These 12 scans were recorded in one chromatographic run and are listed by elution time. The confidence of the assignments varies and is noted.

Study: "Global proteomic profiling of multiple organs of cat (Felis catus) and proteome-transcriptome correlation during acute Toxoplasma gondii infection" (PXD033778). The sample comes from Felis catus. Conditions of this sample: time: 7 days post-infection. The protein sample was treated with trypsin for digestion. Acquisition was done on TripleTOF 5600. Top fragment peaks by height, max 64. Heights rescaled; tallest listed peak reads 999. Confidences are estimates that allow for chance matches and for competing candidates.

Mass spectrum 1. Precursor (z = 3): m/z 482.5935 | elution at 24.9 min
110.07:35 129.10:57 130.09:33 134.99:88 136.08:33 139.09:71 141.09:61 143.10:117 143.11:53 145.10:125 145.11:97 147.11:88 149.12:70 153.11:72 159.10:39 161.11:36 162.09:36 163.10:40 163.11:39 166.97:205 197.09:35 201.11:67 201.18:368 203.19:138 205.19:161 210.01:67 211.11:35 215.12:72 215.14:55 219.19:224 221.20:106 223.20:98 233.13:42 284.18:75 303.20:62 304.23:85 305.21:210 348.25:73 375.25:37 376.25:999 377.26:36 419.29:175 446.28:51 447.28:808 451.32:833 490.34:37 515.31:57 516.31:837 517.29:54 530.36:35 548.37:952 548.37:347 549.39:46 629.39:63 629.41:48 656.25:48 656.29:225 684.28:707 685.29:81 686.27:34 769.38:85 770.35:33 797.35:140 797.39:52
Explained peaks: 110.07 = immonium H, 305.21 = whole tag, 451.32 = y1, 530.36 = y2-H2O, 548.37 = y2, 684.28 = b5, 797.35 = b6
Best hit: [+42.0106]-MC[+57.0215]HGRITPK[+304.2054] (prob. 30%)

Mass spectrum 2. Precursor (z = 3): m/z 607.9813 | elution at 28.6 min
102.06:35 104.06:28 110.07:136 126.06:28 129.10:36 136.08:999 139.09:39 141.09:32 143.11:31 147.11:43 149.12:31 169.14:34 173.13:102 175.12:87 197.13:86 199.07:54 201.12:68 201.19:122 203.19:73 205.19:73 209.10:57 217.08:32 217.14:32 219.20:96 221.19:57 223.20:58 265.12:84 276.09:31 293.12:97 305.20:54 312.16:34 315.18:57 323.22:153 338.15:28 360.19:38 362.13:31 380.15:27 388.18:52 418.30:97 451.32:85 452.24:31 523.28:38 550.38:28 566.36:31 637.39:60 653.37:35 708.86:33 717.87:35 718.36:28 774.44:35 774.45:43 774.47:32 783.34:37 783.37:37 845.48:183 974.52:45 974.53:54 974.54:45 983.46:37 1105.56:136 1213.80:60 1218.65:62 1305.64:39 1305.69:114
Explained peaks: none
Best hit: unknown

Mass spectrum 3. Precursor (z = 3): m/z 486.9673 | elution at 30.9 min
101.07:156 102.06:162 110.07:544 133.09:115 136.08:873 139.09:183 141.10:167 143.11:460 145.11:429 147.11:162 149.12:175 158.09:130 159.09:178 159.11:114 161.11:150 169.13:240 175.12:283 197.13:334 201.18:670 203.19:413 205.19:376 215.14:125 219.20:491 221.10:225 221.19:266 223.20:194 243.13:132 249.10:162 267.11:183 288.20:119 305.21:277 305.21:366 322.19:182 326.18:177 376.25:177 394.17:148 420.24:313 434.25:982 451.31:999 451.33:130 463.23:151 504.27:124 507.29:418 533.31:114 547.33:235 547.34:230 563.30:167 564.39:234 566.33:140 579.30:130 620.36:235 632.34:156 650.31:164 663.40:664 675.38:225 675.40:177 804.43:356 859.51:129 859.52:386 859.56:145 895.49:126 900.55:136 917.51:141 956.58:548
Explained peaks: none
Best hit: unidentified

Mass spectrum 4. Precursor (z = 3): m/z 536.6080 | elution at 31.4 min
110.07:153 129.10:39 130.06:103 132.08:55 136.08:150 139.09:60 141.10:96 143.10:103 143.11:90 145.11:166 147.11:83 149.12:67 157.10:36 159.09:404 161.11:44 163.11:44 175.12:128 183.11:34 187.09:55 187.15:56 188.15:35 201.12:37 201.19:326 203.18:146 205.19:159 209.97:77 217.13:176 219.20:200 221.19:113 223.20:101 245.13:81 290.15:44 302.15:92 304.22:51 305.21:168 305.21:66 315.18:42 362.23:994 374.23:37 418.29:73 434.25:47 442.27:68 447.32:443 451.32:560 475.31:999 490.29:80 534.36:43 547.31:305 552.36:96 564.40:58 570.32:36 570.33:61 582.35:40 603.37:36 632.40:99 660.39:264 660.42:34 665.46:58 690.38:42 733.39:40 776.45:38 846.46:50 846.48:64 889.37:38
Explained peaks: none
Best hit: no peptide assigned

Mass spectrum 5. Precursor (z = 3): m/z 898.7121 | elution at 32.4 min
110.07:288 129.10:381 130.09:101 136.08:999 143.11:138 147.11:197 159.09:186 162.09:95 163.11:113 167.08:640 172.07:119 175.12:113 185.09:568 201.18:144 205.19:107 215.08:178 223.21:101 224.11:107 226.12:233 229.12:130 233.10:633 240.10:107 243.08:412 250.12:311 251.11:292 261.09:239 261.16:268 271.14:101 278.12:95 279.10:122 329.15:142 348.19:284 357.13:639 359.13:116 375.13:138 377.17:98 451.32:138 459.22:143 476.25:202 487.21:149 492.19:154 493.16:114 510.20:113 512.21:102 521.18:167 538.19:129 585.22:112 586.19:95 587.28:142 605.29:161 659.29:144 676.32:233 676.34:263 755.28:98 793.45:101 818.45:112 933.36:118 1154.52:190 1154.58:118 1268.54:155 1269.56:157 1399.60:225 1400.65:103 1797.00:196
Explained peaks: none
Best hit: unassigned

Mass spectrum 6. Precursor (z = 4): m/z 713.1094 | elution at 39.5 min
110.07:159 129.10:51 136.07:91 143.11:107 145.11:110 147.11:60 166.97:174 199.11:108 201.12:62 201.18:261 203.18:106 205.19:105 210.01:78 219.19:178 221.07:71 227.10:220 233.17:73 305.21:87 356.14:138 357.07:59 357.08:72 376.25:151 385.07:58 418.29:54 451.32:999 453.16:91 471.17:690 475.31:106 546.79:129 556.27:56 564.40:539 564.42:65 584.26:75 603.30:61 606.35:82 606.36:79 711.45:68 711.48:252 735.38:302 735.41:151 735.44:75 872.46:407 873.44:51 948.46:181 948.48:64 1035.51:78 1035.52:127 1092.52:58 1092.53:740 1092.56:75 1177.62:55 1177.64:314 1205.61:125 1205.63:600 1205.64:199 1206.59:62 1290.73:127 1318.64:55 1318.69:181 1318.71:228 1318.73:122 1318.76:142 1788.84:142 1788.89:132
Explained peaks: none
Best hit: unknown

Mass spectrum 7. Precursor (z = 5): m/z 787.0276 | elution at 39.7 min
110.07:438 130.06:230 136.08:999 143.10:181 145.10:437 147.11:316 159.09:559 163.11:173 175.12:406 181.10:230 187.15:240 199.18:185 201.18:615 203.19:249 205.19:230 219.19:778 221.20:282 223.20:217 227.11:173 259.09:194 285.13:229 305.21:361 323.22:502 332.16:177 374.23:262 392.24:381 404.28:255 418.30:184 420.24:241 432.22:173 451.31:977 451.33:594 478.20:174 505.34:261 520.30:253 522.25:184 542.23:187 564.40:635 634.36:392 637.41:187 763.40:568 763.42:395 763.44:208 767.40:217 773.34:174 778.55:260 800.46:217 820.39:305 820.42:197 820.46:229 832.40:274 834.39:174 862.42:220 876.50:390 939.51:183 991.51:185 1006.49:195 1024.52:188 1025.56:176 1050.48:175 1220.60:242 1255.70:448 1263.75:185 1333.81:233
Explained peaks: none
Best hit: not identified

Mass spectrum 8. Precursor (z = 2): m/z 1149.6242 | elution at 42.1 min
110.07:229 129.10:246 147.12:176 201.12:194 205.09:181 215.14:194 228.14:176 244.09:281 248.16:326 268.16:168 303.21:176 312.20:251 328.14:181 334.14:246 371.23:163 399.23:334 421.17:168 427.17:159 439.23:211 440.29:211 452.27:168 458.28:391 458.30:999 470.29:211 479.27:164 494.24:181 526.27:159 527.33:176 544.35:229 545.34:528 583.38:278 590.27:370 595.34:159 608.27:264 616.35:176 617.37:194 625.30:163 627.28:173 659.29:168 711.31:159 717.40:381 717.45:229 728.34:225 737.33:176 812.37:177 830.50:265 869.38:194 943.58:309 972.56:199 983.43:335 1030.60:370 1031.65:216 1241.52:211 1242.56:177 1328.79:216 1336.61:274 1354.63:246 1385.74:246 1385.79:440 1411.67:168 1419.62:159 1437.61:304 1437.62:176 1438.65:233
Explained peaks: none
Best hit: unknown

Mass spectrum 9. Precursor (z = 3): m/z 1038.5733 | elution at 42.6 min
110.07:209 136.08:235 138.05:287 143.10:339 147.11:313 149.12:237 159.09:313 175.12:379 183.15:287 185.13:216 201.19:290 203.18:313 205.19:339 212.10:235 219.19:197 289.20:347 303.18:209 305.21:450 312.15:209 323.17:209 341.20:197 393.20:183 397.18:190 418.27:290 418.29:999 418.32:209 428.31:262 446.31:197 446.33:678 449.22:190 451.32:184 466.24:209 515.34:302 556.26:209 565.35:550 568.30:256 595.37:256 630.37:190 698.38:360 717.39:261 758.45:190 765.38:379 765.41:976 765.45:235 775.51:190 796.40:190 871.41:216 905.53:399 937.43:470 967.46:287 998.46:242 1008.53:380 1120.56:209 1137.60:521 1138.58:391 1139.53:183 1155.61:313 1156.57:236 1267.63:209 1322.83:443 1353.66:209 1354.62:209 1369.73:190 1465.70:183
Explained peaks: 136.08 = immonium Y, 159.09 = immonium W, 175.12 = y1, 303.18 = y2, 312.15 = internal-DVP, 418.29 = b1, 449.22 = y3-NH3, 466.24 = y3, 556.26 = internal-PLETD, 765.41 = y5, 775.51 = b4, 967.46 = y7, 1120.56 = y9-NH3, 1322.83 = b6, 1353.66 = y11
Best hit: [+304.2054]-IFPIK[+304.2054]DVPLETDGLSDWLYQR (prob. 90%)
Mass error: -2.5 ppm | Bonds covered: 9 of 20

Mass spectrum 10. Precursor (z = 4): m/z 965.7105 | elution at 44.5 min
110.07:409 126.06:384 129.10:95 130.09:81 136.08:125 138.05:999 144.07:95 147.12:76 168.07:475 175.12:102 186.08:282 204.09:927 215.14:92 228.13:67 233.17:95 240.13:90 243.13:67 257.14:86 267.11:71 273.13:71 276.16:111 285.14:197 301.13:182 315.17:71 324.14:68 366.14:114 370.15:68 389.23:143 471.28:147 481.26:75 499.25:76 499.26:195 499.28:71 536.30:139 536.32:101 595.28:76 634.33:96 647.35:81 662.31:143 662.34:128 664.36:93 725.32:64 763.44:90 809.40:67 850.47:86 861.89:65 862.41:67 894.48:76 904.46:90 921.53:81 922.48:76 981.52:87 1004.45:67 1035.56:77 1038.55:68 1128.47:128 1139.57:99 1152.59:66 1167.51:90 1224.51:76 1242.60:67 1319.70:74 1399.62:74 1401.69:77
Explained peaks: none
Best hit: not identified

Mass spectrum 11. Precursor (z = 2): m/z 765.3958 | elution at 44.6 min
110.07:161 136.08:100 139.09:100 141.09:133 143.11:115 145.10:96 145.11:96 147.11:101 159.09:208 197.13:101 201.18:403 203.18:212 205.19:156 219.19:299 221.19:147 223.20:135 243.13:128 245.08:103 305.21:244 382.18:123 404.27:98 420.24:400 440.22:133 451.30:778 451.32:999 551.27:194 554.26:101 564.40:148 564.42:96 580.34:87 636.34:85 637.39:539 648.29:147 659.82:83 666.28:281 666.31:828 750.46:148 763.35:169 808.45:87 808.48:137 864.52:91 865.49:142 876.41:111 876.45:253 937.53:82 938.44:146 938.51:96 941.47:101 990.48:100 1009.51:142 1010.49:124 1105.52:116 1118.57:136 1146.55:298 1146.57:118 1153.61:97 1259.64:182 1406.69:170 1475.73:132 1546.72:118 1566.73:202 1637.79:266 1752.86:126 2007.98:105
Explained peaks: none
Best hit: none found

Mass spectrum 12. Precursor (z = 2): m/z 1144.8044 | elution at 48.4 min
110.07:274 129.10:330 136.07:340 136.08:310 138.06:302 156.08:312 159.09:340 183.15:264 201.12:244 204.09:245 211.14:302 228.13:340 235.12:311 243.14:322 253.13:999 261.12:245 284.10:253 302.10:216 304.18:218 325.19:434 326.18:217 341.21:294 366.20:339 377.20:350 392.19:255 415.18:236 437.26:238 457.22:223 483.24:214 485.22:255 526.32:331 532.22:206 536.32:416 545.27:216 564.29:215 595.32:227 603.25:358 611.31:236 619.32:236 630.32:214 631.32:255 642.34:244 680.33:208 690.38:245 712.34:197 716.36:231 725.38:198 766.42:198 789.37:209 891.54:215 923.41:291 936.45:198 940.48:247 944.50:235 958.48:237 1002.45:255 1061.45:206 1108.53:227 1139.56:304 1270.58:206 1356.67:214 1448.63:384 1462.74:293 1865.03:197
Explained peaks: none
Best hit: no reliable match